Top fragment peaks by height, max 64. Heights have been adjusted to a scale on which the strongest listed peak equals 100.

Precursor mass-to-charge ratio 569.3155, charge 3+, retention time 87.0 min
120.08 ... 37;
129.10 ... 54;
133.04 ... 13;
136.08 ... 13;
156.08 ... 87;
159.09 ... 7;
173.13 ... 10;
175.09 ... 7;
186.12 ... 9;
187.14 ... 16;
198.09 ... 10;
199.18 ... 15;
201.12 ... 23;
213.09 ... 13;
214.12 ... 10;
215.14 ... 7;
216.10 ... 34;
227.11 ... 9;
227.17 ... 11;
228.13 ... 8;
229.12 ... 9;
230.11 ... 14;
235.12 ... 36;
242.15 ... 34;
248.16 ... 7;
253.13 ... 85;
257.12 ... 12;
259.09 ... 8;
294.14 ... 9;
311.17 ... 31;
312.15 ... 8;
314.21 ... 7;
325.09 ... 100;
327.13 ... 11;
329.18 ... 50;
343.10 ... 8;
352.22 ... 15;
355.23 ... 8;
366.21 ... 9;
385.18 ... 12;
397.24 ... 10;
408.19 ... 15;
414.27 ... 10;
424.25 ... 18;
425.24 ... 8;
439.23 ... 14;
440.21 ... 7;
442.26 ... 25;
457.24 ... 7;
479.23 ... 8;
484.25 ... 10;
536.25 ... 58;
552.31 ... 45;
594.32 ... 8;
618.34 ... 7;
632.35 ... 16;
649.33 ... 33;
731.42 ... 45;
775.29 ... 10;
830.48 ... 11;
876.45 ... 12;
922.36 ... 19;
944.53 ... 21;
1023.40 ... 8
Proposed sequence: LGPHLNVVNLLGAC[Carbamidomethyl]TK - secure, 99%
Modifications: carbamidomethylation on C14
Chemical formula: C75H128N22O21S
Monoisotopic mass: 1704.9345 Da
Intensity explained: 23%
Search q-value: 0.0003
Source protein: Platelet-derived growth factor receptor beta (PDGFRB, P09619)
Location: 658-673
Precursor neutral mass: 1704.925 Da
Termini: one end was not made by the enzyme
Peak assignments: y2 = 248.16, y3 = 408.19, y4 = 479.23, y5 = 536.25, y6 = 649.33, y8 = 876.45, b6 = 632.35, b7 = 731.42, b7(2+) = 366.21, b8 = 830.48, b9 = 944.53, y1-H2O = 129.10, C(cam) immonium = 133.04

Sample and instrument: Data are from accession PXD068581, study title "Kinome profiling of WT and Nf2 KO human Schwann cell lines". Sample origin: Homo sapiens. The sample: strain: hTERT ipn02.3 2lambda Schwann cell line; material: cultured Schwann cells; genotype: NF2 knockout; clone: NF2 knockout clone 3; medium: DMEM with 10% fetal bovine serum; extract: multiplexed kinase inhibitor bead (MIB) enrichment. Peptides were generated by digestion with trypsin. The mass spectrometer used was Q Exactive HF, with HCD as the fragmentation method.